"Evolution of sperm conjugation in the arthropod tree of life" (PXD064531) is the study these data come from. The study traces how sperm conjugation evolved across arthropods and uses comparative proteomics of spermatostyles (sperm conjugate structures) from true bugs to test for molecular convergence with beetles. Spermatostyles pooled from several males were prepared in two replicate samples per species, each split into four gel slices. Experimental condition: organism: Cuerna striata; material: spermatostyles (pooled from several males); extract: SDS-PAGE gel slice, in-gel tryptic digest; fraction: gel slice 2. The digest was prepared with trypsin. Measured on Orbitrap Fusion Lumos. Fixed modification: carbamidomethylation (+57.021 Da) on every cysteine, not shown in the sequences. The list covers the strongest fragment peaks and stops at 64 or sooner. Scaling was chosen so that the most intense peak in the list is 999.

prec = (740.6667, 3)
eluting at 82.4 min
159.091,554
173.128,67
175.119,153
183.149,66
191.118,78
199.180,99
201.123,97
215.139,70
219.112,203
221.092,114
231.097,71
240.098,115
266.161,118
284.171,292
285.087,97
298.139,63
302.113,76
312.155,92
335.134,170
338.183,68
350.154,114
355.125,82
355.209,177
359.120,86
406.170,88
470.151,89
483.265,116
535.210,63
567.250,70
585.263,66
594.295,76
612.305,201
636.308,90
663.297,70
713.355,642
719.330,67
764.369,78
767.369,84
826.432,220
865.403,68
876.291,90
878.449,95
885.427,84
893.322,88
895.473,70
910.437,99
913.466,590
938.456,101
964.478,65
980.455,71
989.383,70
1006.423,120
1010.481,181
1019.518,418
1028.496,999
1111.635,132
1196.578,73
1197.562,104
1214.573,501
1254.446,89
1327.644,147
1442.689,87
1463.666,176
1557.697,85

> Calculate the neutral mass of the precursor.
2218.978 Da, obtained as 3 × (m/z − 1.00728).

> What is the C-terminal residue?
Lysine (K).

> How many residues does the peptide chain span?
Residues: 19.

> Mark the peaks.
- y2, 284.171
- y3, 355.209
- y4, 483.265
- y5, 612.305
- y6, 713.355
- y7, 826.432
- y8, 913.466
- y9, 1028.496
- y10, 1214.573
- y11, 1327.644
- y12, 1442.689
- y13, 1557.697
- b2, 221.092
- b3, 335.134
- b4, 406.170
- b5, 535.210
- b8, 893.322
- b9, 1006.423
- y2-18, 266.161
- y3-17, 338.183
- y5-18, 594.295
- y8-18, 895.473
- y9-18, 1010.481
- y10-18, 1196.578
- y10-17, 1197.562
- b8-17, 876.291
- b9-17, 989.383
- int. SL-28, 173.128
- int. SL, 201.123
- int. LT, 215.139
- int. TE, 231.097
- int. WD, 302.113
- int. QDD, 359.120
- W immonium, 159.091

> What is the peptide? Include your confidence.
YGNAEQDDLWDSLTEQAHK, almost certain

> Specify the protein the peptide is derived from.
Uncharacterized protein (g.36020, A0A1B6G6I7, Cuerna arida), residues 435 to 453 (other genes whose proteins hold it: 1).

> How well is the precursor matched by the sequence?
Since the calculated m/z is 740.6662, the error works out to +0.7 ppm.

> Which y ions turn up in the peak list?
y2, y3, y4, y5, y6, y7, y8, y9, y10, y11, y12 and y13.